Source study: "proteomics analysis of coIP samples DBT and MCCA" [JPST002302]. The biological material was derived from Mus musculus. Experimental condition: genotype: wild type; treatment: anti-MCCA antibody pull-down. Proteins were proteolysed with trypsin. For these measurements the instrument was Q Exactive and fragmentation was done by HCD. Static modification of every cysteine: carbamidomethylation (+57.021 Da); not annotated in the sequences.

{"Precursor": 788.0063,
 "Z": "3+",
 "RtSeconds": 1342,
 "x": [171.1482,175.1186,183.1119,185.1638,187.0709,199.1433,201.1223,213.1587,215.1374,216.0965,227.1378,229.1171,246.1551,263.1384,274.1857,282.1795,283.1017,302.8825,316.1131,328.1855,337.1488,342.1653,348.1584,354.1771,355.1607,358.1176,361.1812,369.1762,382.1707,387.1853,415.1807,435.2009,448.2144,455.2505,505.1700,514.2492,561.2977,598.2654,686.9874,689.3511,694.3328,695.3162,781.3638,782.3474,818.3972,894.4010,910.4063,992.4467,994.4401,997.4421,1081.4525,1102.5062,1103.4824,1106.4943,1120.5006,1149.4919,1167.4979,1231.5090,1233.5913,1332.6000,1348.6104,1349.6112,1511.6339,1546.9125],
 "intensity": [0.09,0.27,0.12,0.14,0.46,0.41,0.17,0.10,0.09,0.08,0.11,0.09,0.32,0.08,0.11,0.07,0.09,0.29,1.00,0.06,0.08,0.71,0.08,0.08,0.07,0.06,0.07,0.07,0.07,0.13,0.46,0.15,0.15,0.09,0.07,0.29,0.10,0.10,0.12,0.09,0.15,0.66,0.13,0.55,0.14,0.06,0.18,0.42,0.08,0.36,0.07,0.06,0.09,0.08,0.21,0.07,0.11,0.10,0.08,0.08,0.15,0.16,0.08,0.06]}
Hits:
  DAEVVLCGGTESM[Oxidation]SQ[Deamidated]SPYCVR - 80%
Identified fragments:
175.12: y1
187.07: b2
216.10: int(GGT)
274.19: y2
316.11: b3
328.19: int(EVV)
387.19: a4
415.18: b4
514.25: b5
694.33: y5
781.36: y6
910.41: y7
997.44: y8
1231.51: y10
1511.63: y14-CH4SO